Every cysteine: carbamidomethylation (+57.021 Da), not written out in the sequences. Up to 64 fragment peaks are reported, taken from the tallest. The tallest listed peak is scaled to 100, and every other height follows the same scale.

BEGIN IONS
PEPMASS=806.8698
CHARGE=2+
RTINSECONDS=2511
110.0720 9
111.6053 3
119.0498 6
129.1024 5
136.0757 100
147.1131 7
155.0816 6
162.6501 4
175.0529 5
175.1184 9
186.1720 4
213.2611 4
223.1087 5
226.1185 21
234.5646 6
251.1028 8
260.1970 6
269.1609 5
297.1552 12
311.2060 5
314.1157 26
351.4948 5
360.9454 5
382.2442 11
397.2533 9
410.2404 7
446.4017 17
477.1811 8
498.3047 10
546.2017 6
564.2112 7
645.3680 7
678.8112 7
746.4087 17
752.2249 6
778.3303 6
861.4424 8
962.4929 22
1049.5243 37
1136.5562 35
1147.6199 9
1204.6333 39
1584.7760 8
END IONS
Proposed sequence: (pyro)-QAMYSSTDTFTHLK
Estimated confidence: 99%
Modified residues: cyclisation to pyroglutamate on the N-terminus
Formula: C71H105N17O24S
Calculated mass: 1611.7239 Da
Mass error: +0.7 ppm
Species: Homo sapiens
Order not shown by the fragments: Q1-M3
Peak identities: 136.08 -> imm Y, 1049.52 -> y9, 1136.56 -> y10, 314.12 -> b3, 962.49 -> y8, 746.41 -> y6, 498.30 -> y4, 397.25 -> y3, 110.07 -> imm H, 861.44 -> y7, 477.18 -> b4, 251.10 -> int YS, 147.11 -> y1, 564.21 -> b5, 645.37 -> y5, 260.20 -> y2, 155.08 -> a2, 546.20 -> b5-H2O, 129.10 -> y1-H2O, 223.11 -> int YS-CO

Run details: Sampled organism(s): Homo sapiens. Protease: trypsin. Acquired with HCD fragmentation.